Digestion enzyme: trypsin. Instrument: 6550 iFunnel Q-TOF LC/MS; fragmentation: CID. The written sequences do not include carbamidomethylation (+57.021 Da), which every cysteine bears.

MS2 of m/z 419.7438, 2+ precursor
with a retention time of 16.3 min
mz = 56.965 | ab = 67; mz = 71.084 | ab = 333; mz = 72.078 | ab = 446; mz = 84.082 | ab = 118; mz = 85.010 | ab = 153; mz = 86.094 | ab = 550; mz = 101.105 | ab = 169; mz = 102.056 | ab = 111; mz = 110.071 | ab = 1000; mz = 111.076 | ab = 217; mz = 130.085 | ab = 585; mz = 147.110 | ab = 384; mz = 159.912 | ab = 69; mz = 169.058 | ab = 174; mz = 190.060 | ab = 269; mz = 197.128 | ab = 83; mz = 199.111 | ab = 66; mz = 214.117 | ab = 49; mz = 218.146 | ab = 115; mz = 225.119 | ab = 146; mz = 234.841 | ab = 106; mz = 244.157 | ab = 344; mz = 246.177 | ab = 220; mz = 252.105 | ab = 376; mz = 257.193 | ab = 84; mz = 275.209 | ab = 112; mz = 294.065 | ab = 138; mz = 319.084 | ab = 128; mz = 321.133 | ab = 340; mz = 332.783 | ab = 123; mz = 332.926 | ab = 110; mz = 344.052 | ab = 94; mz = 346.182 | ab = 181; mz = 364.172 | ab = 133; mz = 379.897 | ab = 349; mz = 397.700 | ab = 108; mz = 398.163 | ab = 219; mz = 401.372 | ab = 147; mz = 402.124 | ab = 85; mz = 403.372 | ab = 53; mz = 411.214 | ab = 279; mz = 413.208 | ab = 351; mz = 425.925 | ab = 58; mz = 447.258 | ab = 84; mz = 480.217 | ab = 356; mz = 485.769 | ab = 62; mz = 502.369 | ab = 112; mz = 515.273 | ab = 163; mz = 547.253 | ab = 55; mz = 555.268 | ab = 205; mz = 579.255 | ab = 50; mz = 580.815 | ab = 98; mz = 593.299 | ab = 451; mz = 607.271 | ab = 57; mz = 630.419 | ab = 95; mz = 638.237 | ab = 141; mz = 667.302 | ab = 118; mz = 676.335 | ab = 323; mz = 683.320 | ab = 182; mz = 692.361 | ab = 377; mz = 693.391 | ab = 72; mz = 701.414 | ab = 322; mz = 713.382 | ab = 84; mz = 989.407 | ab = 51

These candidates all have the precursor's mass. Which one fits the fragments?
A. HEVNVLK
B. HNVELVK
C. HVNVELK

HNVELVK, labeled B.

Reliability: very likely
Assigned peaks:
110.071 → H immonium
130.085 → y1-NH3
86.094 → L/I immonium
593.299 → b5
72.078 → V immonium
147.110 → y1
692.361 → b6
252.105 → b2
480.217 → b4
701.414 → y6
246.177 → y2
111.076 → H immonium 13C
101.105 → K immonium